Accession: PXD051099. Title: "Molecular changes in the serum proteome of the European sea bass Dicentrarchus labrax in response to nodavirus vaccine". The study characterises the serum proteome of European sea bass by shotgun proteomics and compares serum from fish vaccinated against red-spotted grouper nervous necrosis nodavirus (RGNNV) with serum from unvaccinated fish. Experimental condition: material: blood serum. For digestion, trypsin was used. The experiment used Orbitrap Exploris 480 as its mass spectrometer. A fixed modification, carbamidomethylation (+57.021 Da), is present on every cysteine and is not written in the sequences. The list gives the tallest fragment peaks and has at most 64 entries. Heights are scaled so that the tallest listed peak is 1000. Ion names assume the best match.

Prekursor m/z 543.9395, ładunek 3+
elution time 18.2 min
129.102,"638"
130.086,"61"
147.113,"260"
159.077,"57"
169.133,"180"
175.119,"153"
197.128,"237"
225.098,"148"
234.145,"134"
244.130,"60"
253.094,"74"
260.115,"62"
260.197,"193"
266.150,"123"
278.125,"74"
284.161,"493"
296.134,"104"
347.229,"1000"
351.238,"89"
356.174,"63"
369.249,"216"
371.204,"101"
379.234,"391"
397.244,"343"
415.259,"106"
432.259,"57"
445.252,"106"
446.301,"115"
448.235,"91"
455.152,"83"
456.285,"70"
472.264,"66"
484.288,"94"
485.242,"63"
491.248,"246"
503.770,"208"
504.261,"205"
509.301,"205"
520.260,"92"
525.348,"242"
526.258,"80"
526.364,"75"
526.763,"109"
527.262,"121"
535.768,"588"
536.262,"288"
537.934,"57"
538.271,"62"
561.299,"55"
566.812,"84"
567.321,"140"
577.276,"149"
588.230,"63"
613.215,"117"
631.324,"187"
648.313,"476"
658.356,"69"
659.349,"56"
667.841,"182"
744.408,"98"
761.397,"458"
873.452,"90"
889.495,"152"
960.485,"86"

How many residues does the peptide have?
The peptide has 14 residues.

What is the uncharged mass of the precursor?
Neutral mass: 1628.797 Da; formula: (m/z − 1.00728) × 3.

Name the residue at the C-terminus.
That is arginine (R).

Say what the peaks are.
- 175.119: y1 +R
- 448.235: y3 +CL
- 577.276: y4 +E
- 648.313: y5 +A
- 761.397: y6 +L
- 889.495: y7 +K
- 445.252: y7^2
- 509.301: y8^2 +K
- 566.812: y9^2 +N[+0.9840]
- 667.841: y11^2 +SD
- 491.248: y12^3 +H
- 520.260: y13^3 +S
- 159.077: b2 +AS
- 296.134: b3 +H
- 613.215: b6 +SDN[+0.9840]
- 278.125: b3-H2O
- 537.934: prec-H2O^3
- 455.152: int. HSDN[+0.9840]
- 538.271: prec-H2O^3+i

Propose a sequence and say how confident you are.
ASHSDN[+0.9840]KKLAECLR - 0.99